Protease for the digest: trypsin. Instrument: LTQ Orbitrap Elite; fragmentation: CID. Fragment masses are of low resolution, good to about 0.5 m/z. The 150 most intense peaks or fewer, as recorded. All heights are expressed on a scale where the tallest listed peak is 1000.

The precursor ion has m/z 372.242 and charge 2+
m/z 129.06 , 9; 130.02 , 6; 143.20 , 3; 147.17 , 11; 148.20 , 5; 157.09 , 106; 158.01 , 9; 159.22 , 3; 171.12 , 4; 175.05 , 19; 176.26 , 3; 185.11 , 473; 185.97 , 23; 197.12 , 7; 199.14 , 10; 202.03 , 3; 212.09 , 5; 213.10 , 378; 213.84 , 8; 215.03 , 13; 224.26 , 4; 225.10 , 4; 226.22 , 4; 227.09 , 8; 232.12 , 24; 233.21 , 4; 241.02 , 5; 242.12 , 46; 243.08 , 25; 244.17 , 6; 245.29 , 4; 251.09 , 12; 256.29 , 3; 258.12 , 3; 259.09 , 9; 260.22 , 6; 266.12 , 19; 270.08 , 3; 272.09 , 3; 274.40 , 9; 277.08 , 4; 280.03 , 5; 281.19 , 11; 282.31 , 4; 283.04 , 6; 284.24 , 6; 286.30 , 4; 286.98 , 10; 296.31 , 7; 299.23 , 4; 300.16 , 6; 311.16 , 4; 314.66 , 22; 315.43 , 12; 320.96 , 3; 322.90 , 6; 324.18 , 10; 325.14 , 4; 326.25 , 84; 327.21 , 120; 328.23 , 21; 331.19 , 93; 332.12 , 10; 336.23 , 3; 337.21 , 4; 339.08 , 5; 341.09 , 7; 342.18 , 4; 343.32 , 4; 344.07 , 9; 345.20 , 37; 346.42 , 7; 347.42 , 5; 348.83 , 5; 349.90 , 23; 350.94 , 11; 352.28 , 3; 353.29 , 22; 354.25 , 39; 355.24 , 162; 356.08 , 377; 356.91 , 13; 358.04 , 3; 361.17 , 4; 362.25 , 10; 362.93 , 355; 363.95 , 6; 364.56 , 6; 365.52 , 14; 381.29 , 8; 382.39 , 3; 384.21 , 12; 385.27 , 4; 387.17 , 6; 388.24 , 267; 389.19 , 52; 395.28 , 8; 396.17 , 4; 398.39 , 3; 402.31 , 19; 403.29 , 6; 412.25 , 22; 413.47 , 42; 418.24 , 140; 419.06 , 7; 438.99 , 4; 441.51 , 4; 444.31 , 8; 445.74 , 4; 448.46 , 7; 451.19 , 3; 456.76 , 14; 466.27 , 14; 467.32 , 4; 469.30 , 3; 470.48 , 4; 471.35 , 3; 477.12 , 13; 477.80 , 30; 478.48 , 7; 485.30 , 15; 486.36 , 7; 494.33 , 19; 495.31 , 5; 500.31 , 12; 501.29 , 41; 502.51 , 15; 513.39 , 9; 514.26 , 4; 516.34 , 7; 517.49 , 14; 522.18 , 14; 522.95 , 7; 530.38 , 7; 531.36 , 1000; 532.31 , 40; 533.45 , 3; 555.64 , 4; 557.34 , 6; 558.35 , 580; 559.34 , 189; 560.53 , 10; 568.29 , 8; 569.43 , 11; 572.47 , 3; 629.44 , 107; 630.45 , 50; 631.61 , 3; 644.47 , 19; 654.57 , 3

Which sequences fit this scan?
* LAGITIR | 98%

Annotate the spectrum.
a2 or y1-H2O 157.09
b2 185.11
b3 242.12
a4 327.21
b4 355.24
precursor-H2O²⁺ 362.93
y3 389.19
y5 559.34
y5 M+1 560.53

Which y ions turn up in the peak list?
y3 and y5.